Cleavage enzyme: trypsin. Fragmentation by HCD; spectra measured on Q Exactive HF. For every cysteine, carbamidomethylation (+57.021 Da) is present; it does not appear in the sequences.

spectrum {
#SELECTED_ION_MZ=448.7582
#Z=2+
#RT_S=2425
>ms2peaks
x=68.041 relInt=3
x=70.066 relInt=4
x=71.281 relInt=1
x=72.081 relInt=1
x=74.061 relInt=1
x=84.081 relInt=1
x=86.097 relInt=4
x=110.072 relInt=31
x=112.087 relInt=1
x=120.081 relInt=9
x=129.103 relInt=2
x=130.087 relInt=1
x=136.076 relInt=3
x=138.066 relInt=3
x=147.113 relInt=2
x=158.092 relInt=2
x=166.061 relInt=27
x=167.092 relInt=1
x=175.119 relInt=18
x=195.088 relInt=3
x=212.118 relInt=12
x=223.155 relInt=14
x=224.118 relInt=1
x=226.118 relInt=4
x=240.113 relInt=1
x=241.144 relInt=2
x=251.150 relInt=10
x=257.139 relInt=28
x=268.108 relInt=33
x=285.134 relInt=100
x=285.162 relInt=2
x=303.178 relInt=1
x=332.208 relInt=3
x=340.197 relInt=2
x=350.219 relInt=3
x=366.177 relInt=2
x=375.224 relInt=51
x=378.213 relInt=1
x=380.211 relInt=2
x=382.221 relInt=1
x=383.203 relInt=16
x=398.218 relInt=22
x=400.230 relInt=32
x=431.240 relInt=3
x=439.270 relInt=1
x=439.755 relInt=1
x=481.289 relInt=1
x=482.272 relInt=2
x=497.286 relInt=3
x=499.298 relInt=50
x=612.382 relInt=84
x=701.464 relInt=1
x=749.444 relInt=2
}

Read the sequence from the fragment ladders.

Neutral precursor mass: 895.502 Da, from m/z 448.7582 at charge 2+.

The y-ion series, read from the C-terminus, with a start of 19.018 (water plus a proton):
y1 175.119: +156.101 = R
y2 303.178: +128.059 = Q
y3 400.230: +97.052 = P
y4 499.298: +99.068 = V
y5 612.382: +113.084 = L/I
y6 749.444: +137.062 = H
Spacing between the final y ion and MH+: 147.07 = F

b series (read from the N-terminus; start 1.007, a proton):
b2 285.134: +284.127 = a mass that would fit F + H
b3 398.218: +113.084 = L/I
b4 497.286: +99.068 = V
Taking water and the last b ion from MH+ leaves 381.21 = a gap of unknown composition

For the matched peptide, FHIVPQR, the calculated mass is 895.503 Da. The mass differences alone cannot distinguish L from I.

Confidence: confident, 99%
Peak identities:
m/z 175.119: y1
m/z 303.178: y2
m/z 400.230: y3
m/z 499.298: y4
m/z 612.382: y5
m/z 749.444: y6
m/z 375.224: y6(2+)
m/z 285.134: b2
m/z 398.218: b3
m/z 497.286: b4
m/z 158.092: y1-17
m/z 382.221: y3-18
m/z 383.203: y3-17
m/z 481.289: y4-18
m/z 482.272: y4-17
m/z 380.211: b3-18
m/z 257.139: a2
m/z 439.755: precursor-18(2+)
m/z 223.155: internal HI-28
m/z 226.118: internal PQ
m/z 251.150: internal HI
m/z 350.219: internal HIV
m/z 70.066: P immonium
m/z 72.081: V immonium
m/z 86.097: L/I immonium
m/z 110.072: H immonium
m/z 112.087: R-17 immonium
m/z 120.081: F immonium